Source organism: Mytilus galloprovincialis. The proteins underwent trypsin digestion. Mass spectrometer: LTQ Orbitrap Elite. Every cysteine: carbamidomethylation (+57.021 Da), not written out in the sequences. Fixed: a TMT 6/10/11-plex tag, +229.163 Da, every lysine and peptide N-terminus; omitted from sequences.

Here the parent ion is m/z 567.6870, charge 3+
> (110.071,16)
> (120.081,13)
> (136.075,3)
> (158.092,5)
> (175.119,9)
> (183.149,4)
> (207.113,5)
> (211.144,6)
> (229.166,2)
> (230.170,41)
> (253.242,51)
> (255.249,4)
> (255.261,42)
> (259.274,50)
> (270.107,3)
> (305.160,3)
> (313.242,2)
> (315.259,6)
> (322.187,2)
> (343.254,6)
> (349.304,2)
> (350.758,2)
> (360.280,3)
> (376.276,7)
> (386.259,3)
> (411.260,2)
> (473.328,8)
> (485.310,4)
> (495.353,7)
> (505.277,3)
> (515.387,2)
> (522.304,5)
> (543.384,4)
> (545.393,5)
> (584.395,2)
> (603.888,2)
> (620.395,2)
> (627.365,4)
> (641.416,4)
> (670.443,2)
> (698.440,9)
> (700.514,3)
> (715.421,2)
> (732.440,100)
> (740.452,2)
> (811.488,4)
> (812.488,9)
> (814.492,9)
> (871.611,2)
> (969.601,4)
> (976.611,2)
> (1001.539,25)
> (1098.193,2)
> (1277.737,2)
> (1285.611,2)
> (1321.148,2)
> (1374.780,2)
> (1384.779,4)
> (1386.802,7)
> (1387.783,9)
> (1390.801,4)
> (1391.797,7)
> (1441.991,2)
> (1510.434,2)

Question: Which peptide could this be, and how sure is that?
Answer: LKPGDPILSFR
Match probability: 0.99
Alternatives: none close

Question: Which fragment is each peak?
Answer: y6 = 732.440, intact tag = 230.170, y9 = 1001.539, immonium F = 120.081, y1 = 175.119, b1 = 343.254, a1 = 315.259, y4 = 522.304, y1-NH3 = 158.092, b5 2+ = 485.310, KPGD internal = 627.365, y2-NH3 = 305.160, y4-NH3 = 505.277, b2 = 700.514, PGD internal = 270.107, y2 = 322.187, b2 2+ = 350.758, PILS internal = 411.260

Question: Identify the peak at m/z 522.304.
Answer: Peak at m/z 522.304, assigned y4: the last 4 residues (LSFR), charge 1+.